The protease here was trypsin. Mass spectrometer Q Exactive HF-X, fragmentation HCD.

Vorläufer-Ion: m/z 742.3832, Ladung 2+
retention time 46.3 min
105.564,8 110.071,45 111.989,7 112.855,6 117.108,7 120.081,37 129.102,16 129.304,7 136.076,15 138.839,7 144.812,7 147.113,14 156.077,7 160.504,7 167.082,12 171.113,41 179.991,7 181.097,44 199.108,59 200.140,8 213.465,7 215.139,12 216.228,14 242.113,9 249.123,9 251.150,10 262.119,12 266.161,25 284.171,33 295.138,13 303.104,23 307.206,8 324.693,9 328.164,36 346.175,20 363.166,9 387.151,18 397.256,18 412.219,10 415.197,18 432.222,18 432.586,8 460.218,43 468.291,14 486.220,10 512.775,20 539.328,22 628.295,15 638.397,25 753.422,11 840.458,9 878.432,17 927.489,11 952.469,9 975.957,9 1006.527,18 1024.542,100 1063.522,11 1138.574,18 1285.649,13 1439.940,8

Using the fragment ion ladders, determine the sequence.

The precursor ion (m/z 742.3832, charge 2+) has a neutral mass of 1482.752 Da.

y ladder, read from the C-terminal end, beginning with water plus a proton (19.018):
y1 147.113: +128.095 = K
y2 284.171: +137.058 = H
y3 397.256: +113.085 = L/I
y4 468.291: +71.035 = A
y5 539.328: +71.037 = A
y6 638.397: +99.069 = V
y7 753.422: +115.025 = D
y8 840.458: +87.036 = S
y9 927.489: +87.031 = S
y10 1024.542: +97.053 = P
y11 1138.574: +114.032 = N
y12 1285.649: +147.075 = F
Difference between MH+ and the last y ion: 198.11 = possibly P + T (order not shown)

Here is the b series, read from the N-terminus and starting from a proton (1.007):
b2 199.108: +198.101 = possibly P + T (order not shown)
b3 346.175: +147.067 = F
b4 460.218: +114.043 = N

So far the sequence reads <gap 198.101>FNPSSDVAALHK, with masses in place of the unread parts. Leu and Ile weigh the same, so both are written L.

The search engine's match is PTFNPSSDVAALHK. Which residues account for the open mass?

198.101 = PT (calculated 198.100)
Total: 1482.747 Da calculated, 1482.752 Da from the precursor.

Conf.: confident
Ions assigned: 147.11 y1 | 284.17 y2 | 397.26 y3 | 468.29 y4 | 539.33 y5 | 638.40 y6 | 753.42 y7 | 840.46 y8 | 927.49 y9 | 1024.54 y10 | 512.78 y10²⁺ | 1138.57 y11 | 1285.65 y12 | 199.11 b2 | 346.18 b3 | 460.22 b4 | 129.10 y1-H2O | 266.16 y2-H2O | 412.22 y8-NH3²⁺ | 1006.53 y10-H2O | 181.10 b2-H2O | 328.16 b3-H2O | 171.11 a2 | 432.22 a4 | 249.12 internal TF | 251.15 internal LH | 262.12 internal FN | 363.17 internal TFN | 387.15 internal PSSD | 486.22 internal PSSDV | 110.07 imm(H) | 120.08 imm(F)